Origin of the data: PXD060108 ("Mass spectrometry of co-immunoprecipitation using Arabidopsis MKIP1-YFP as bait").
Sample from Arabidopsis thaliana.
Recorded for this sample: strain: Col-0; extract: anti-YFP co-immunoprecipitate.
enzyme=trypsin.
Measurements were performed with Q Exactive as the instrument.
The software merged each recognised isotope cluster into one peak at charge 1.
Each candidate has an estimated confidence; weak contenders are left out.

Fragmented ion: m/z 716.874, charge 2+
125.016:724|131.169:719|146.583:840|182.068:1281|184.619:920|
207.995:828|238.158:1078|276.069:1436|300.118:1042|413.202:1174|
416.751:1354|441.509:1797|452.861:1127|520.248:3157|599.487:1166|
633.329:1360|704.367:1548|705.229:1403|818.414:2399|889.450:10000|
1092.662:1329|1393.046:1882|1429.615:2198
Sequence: LSETLANALSSNGR, 0.90
Formula: C58H101N19O23
Intensity explained: 48%
Neutral mass: 1431.733 Da
Peak assignments:
413.202 → b4-H2O
520.248 → y5
633.329 → y6
704.367 → y7
818.414 → y8
889.450 → y9